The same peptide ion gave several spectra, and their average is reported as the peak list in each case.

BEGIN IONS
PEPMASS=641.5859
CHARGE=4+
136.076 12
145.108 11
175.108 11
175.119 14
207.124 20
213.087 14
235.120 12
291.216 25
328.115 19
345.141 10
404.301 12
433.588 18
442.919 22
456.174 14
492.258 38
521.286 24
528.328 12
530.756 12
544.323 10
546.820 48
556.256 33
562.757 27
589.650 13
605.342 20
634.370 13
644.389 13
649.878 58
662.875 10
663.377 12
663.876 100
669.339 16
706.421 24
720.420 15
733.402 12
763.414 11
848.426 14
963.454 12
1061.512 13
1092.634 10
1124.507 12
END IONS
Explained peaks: y1+ +R at 175.119 | y4+ +SFM(ox) at 556.256 | y5+ +L at 669.339 | y9+ at 1124.507 | y9++ at 562.757 | b3+ +(itraq4)-TFQ at 521.286 | b4+ +L at 634.370 | b5+ +E at 763.414 | b7+ +GK(itraq4) at 1092.634 | b7++ at 546.820 | b9++ +PH at 663.876 | b9+++ at 442.919 | b10++ +I at 720.420 | b13+++ +PDD at 589.650 | y4-CH4SO+ at 492.258 | y5-CH4SO+ at 605.342 | y6-CH4SO+ at 733.402 | y7-CH4SO+ at 848.426 | y8-CH4SO+ at 963.454 | y9-CH4SO++ at 530.756 | PH-CO internal at 207.124 | PD internal at 213.087 | PH internal at 235.120 | PDD internal at 328.115 | PDDQ internal at 456.174 | intact tag at 145.108
Best hit: (itraq4)-TFQLEGK(itraq4)PHIPDDQLSFM(ox)R (0.99)
Elemental formula: C109[13C]6H179N29[15N]2O33S
Calculated monoisotopic mass: 2562.3144 Da
Matched intensity: 70%
Stretches of unproven order: T1-Q3, G6-K7, P8-H9, P11-D13, S16-M18

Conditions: The sample derives from Plasmodium falciparum. Note that fragmentation was by HCD.